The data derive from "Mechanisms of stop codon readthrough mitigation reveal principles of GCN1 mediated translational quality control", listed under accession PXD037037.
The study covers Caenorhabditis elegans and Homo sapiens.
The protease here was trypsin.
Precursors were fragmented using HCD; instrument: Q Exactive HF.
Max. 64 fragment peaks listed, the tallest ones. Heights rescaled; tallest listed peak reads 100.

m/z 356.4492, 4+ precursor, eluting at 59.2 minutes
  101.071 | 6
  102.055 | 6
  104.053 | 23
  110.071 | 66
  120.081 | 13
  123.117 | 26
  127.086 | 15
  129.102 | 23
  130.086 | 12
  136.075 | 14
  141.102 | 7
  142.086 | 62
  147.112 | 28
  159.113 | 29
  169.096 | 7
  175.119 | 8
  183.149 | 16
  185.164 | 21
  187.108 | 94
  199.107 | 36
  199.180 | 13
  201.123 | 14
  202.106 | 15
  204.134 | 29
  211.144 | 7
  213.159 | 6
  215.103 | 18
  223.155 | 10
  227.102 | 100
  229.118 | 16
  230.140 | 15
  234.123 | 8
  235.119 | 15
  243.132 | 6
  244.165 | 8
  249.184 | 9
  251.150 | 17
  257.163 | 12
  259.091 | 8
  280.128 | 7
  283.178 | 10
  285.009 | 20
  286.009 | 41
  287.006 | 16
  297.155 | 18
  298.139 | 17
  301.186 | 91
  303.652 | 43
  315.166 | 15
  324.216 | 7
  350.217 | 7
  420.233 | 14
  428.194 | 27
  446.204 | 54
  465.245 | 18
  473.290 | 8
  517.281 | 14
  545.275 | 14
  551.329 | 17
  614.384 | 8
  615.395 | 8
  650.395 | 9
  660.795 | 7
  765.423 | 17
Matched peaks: [(147.112, "y1 +K"), (204.134, "y2 +G"), (301.186, "y3 +P"), (551.329, "y5 +LH"), (650.395, "y6 +V"), (765.423, "y7 +D"), (315.166, "b2 +K[Carboxymethyl]Q"), (446.204, "b3 +M"), (545.275, "b4 +V"), (129.102, "y1-H2O"), (130.086, "y1-NH3"), (187.108, "y2-NH3"), (283.178, "y3-H2O"), (420.233, "y4-H2O"), (297.155, "b2-H2O"), (298.139, "b2-NH3"), (428.194, "b3-H2O"), (159.113, "a1"), (517.281, "a4"), (185.164, "internal VI-CO"), (201.123, "internal ID-CO"), (213.159, "internal VI"), (215.103, "internal DV"), (223.155, "internal LH-CO"), (229.118, "internal ID"), (235.119, "internal HP"), (251.150, "internal LH"), (350.217, "internal VLH"), (465.245, "internal DVLH"), (101.071, "immonium Q"), (104.053, "immonium M"), (110.071, "immonium H")]
Rank 1: K[Carboxymethyl]QMVIDVLHPGK 75%